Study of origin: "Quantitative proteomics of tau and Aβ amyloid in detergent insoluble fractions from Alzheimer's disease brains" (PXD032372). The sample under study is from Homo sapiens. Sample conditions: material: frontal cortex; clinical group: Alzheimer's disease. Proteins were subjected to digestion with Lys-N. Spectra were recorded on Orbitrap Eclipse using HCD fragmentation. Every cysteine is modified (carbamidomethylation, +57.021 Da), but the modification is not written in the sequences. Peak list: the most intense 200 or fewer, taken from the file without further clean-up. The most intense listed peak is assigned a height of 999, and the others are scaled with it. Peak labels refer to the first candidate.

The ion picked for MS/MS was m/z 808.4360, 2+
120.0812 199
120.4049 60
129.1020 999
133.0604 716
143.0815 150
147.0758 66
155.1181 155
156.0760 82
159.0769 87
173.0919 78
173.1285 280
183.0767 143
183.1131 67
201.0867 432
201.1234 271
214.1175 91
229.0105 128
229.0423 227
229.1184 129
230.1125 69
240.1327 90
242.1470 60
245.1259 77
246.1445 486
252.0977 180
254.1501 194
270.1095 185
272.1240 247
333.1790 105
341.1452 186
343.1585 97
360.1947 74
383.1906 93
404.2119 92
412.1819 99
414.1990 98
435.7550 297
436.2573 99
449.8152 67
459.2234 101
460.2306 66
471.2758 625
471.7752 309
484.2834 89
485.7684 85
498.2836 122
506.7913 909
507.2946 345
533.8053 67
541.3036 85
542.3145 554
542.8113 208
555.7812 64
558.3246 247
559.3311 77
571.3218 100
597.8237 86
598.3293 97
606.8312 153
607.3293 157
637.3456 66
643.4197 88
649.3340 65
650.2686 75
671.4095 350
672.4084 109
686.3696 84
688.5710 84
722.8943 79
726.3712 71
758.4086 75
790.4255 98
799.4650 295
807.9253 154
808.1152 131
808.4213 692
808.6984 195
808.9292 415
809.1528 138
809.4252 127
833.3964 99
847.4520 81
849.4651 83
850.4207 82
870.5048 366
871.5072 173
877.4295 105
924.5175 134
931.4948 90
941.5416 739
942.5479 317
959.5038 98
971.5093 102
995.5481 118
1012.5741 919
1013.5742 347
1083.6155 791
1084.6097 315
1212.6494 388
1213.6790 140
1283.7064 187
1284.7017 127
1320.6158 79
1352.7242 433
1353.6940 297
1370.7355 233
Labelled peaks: y1 133.0604, internal AA 143.0815, internal AS 159.0769, internal AE-CO 173.0919, internal SL-CO 173.1285, internal AE-H2O 183.0767, internal SL-H2O 183.1131, internal AE 201.0867, internal SL 201.1234, internal AAA 214.1175, y2-NH3 229.1184, internal TQ 230.1125, y2 246.1445, internal AAE 272.1240, y3 333.1790, internal AAAE 343.1585, y4 404.2119, b8(2+) 435.7550, b8(2+) 13C 436.2573, b9(2+) 471.2758, b9(2+) 13C 471.7752, b10-NH3(2+) 498.2836, b10(2+) 506.7913, b10(2+) 13C 507.2946, b11-NH3(2+) 533.8053, b5-NH3 541.3036, b11(2+) 542.3145, b11(2+) 13C 542.8113, b5 558.3246, b5 13C 559.3311, b12-H2O(2+) 597.8237, b12-NH3(2+) 598.3293, b12(2+) 606.8312, b12(2+) 13C 607.3293, b6 671.4095, b6 13C 672.4084, b7 799.4650, b8 870.5048, b8 13C 871.5072, b9-NH3 924.5175, b9 941.5416, b9 13C 942.5479, b10-NH3 995.5481, b10 1012.5741, b10 13C 1013.5742, b11 1083.6155, b11 13C 1084.6097, b12 1212.6494, b13 1283.7064, b13 13C 1284.7017, b14-H2O 1352.7242, b14-NH3 1353.6940, b14 1370.7355
Proposed peptide: KSTQLLQAAAAEASLN
Match confidence: very strong, 99%
Calculated mass: 1614.8577 Da
Precursor error: -0.2 ppm
Share of listed intensity explained: 66%
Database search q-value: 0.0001
Organism: Homo sapiens
Neutral mass: 1614.857 Da